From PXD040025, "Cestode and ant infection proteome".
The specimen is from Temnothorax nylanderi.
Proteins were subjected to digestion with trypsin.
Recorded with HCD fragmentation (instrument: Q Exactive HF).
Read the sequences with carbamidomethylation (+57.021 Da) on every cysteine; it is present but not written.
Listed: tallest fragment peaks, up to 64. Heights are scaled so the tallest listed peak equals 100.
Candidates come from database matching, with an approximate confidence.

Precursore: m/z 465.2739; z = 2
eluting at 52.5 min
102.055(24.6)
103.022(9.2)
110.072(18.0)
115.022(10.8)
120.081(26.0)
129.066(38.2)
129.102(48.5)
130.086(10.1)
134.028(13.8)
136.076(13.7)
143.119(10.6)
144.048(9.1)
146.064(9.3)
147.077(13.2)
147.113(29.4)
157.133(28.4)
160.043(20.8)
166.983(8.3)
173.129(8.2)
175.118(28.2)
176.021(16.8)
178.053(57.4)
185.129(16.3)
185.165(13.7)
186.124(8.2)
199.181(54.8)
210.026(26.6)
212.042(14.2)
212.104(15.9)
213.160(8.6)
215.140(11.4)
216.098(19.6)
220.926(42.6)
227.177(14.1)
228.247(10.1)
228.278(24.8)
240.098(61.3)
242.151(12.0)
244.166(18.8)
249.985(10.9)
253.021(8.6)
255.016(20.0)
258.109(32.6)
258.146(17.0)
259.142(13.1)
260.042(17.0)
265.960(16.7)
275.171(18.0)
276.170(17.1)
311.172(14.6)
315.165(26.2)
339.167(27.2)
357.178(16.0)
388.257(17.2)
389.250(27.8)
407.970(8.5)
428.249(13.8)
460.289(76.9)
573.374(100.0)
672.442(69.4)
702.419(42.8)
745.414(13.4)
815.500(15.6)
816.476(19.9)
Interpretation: EQVLAITR
P(correct): 99%
Chemical formula: C40H72N12O13
Share of listed intensity explained: 33%
Bond coverage: 6 of 7
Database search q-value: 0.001
Order taken from the database: E1-Q2
Identified fragments: 102.06 [a1], 175.12 [y1], 240.10 [b2-H2O], 258.11 [b2], 259.14 [y2-NH3], 276.17 [y2], 339.17 [b3-H2O], 357.18 [b3], 389.25 [y3], 460.29 [y4], 573.37 [y5], 672.44 [y6]